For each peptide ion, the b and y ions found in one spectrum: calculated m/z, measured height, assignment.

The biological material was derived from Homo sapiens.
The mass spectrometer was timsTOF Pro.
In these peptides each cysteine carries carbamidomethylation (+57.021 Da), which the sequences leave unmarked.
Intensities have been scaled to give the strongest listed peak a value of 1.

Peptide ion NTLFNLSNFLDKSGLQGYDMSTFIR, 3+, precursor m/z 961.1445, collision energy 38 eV
• 590.293 → 0.820 b5
• 623.351 → 0.989 y5
• 703.377 → 0.910 b6
• 704.367 → 0.562 b12++
• 754.392 → 0.910 y6
• 776.394 → 0.416 b14++
• 915.956 → 0.764 y16++
• 1007.007 → 0.146 b18++
• 1164.605 → 0.697 b10
• 1203.592 → 0.775 y21++
• 1277.126 → 1.000 y22++
• 1333.668 → 0.472 y23++

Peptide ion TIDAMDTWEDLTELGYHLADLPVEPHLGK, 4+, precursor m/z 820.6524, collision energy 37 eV
• 330.166 → 0.876 b3
• 401.203 → 0.848 b4
• 438.751 → 0.743 y8++
• 454.277 → 0.676 y4
• 495.293 → 0.752 y9++
• 532.244 → 0.552 b5
• 551.330 → 0.971 y5
• 647.271 → 0.886 b6
• 680.373 → 0.628 y6
• 748.318 → 0.486 b7
• 779.441 → 0.600 y7
• 823.438 → 0.619 y15++
• 876.494 → 0.428 y8
• 879.981 → 0.838 y16++
• 934.398 → 0.352 b8
• 944.502 → 0.914 y17++
• 989.578 → 0.524 y9
• 995.026 → 0.971 y18++
• 1051.568 → 0.495 y19++
• 1063.440 → 0.181 b9
• 1104.605 → 0.819 y10
• 1109.081 → 0.590 y20++
• 1146.012 → 0.190 b20++
• 1173.602 → 1.000 y21++
• 1175.642 → 0.590 y11
• 1266.642 → 0.619 y22++
• 1291.551 → 0.438 b11
• 1374.679 → 0.695 y24++
• 1425.785 → 0.190 y13

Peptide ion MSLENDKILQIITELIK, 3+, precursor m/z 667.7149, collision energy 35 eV
• 461.206 → 0.497 b4
• 603.371 → 0.667 y5
• 656.434 → 0.575 y11++
• 716.455 → 0.477 y6
• 818.371 → 0.131 b7
• 829.539 → 0.327 y7
• 835.490 → 1.000 y14++
• 892.032 → 0.268 y15++
• 931.455 → 0.294 b8
• 935.548 → 0.549 y16++
• 957.598 → 0.458 y8
• 1044.539 → 0.150 b9
• 1070.682 → 0.294 y9

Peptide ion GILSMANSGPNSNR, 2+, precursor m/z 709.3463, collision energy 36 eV
• 284.197 → 0.853 b3
• 376.194 → 0.761 y3
• 490.237 → 1.000 y4
• 502.269 → 0.642 b5
• 573.307 → 0.523 b6
• 587.290 → 0.596 y5
• 644.311 → 0.605 y6
• 687.349 → 0.542 b7
• 731.343 → 0.771 y7
• 774.381 → 0.560 b8
• 845.386 → 0.303 y8
• 916.423 → 0.807 y9
• 1047.464 → 0.743 y10
• 1134.496 → 0.266 y11

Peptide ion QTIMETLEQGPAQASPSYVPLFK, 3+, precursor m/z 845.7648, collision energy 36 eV
• 294.181 → 0.459 y2
• 474.238 → 0.559 b4
• 475.771 → 0.547 y8++
• 504.318 → 0.053 y4
• 702.880 → 0.500 y13++
• 704.328 → 0.506 b6
• 731.390 → 0.612 y14++
• 795.420 → 0.323 y15++
• 853.482 → 0.400 y7
• 859.941 → 0.424 y16++
• 946.455 → 0.341 b8
• 950.535 → 1.000 y8
• 1037.567 → 0.059 y9
• 1074.514 → 0.465 b9
• 1108.604 → 0.376 y10
• 1131.535 → 0.229 b10
• 1236.662 → 0.247 y11

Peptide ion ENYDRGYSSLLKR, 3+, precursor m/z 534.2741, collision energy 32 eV
• 303.214 → 0.982 y2
• 308.711 → 0.080 y5++
• 416.298 → 0.982 y3
• 529.382 → 0.540 y4
• 597.833 → 0.796 y10++
• 616.414 → 1.000 y5
• 679.365 → 0.682 y11++
• 703.446 → 0.672 y6
• 735.306 → 0.920 b6
• 736.386 → 0.858 y12++
• 898.369 → 0.416 b7
• 923.531 → 0.363 y8

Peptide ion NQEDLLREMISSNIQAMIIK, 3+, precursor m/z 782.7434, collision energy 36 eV
• 243.109 → 0.420 b2
• 260.197 → 0.538 y2
• 487.178 → 0.496 b4
• 499.749 → 0.504 b8++
• 504.321 → 0.655 y4
• 575.359 → 0.706 y5
• 600.262 → 0.151 b5
• 703.417 → 0.723 y6
• 713.346 → 0.546 b6
• 816.501 → 0.101 y7
• 873.984 → 0.496 y15++
• 921.954 → 1.000 b16++
• 988.039 → 0.639 y17++
• 998.490 → 0.471 b8
• 1017.576 → 0.294 y9
• 1044.017 → 0.630 b18++
• 1052.561 → 0.420 y18++
• 1104.608 → 0.361 y10
• 1129.531 → 0.546 b9
• 1242.615 → 0.672 b10

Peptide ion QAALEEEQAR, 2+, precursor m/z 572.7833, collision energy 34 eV
• 271.140 → 0.738 b3
• 503.257 → 1.000 y4
• 632.300 → 0.988 y5
• 761.342 → 0.548 y6
• 874.427 → 0.643 y7
• 945.464 → 0.583 y8
• 1016.501 → 0.893 y9

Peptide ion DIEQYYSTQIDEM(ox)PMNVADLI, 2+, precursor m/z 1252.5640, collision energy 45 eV
• 358.161 → 0.455 b3
• 431.250 → 1.000 y4
• 530.318 → 0.191 y5
• 644.361 → 0.700 y6
• 649.283 → 0.091 b5
• 812.346 → 0.709 b6
• 872.455 → 0.655 y8
• 899.378 → 0.264 b7
• 1000.426 → 0.446 b8
• 1019.490 → 0.536 y9
• 1128.484 → 0.464 b9
• 1241.568 → 0.364 b10
• 1263.560 → 0.409 y11

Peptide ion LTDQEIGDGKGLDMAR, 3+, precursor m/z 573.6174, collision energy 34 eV
• 330.166 → 0.712 b3
• 377.197 → 0.199 y3
• 424.226 → 1.000 y8++
• 492.223 → 0.726 y4
• 510.251 → 0.665 y10++
• 631.314 → 0.377 y12++
• 662.329 → 0.863 y6
• 803.380 → 0.794 y15++
• 847.445 → 0.294 y8
• 962.472 → 0.384 y9
• 1019.494 → 0.500 y10
• 1132.578 → 0.431 y11
• 1261.620 → 0.082 y12